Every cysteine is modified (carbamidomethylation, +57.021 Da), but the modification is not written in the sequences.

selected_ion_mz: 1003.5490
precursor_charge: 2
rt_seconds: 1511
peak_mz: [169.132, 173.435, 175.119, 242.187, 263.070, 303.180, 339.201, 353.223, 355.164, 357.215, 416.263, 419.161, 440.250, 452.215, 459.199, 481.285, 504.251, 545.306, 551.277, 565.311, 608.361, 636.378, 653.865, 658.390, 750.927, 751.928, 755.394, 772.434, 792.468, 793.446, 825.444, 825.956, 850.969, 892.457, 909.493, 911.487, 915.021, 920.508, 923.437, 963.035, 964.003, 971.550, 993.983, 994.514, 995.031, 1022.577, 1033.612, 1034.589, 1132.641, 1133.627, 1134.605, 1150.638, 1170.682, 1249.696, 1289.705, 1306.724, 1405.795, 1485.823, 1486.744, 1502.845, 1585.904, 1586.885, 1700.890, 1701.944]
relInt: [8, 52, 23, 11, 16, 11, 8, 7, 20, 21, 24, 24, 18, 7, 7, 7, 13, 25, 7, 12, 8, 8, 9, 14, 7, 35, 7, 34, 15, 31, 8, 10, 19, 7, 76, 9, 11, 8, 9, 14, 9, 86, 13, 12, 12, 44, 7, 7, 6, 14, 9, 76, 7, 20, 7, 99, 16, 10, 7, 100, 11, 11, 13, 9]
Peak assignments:
y13: 1502.845
y11: 1306.724
p-64^2: 971.550
y9: 1150.638
y7: 909.493
y8: 1022.577
y13^2: 751.928
y6: 772.434
y14-64^2: 793.446
y4: 545.306
y3: 416.263
y1: 175.119
b3: 357.215
y10: 1249.696
b4-64: 440.250
y12: 1405.795
internal DM(ox): 263.070
b8-64: 792.468
y5: 658.390
b4: 504.251
p-17^2: 995.031
y2: 303.180
b2: 242.187
y13-17: 1485.823
y11^2: 653.865
y14^2: 825.444
b3-18: 339.201
y11-17: 1289.705
b10-64: 1033.612
Proposed peptide: LKDM(ox)PVGVQIHNIELQR 99%
Modifications: oxidation on M4 | Chemical formula: C87H148N26O26S | Monoisotopic mass: 2005.0779 Da | Mass error: +2.8 ppm | Protein: Large ribosomal subunit protein uL2 (rplB, Q8RIF8) | Position in protein: 132-148 | Protein's organism: Fusobacterium nucleatum | Neutral mass: 2005.083 Da

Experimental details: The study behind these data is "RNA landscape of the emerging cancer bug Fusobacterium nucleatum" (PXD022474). The sample was obtained from Fusobacterium nucleatum subsp. nucleatum ATCC 23726. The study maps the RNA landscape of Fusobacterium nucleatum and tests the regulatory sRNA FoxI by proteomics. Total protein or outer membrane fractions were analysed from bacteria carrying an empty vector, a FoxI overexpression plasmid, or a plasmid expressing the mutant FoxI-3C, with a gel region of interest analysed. Proteolysis: trypsin. The measurements used Orbitrap Fusion as the mass spectrometer and HCD for fragmentation.